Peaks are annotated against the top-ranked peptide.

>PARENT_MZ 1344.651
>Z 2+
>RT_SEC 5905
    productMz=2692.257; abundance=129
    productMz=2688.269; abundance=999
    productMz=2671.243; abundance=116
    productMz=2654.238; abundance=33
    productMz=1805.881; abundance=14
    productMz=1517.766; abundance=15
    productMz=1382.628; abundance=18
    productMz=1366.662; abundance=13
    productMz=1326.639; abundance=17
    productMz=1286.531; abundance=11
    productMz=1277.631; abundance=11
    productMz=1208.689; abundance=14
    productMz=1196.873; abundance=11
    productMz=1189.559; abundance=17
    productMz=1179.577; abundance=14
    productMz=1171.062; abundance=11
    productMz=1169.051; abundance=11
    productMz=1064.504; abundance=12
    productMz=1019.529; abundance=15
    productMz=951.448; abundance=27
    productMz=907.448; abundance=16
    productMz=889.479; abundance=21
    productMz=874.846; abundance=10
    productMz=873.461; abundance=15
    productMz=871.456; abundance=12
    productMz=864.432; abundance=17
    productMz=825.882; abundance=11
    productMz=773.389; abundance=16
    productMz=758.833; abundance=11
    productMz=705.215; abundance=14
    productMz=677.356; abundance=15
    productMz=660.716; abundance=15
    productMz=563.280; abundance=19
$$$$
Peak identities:
* 864.43 = y7
* 951.45 = y8
* 563.28 = b5
* 889.48 = b8
* 773.39 = b7-NH3
* 871.46 = b8-H2O
* 1277.63 = b11-H2O
Matches:
#1 SSFQLLNVEYNSQLNSPATQEYR, 60%

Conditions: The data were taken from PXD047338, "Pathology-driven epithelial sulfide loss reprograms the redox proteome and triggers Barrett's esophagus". The biological source of the sample is Homo sapiens. Sample details: material: esophageal biopsy. The proteins were cleaved with trypsin. What were the spectra measured on? timsTOF Pro 2.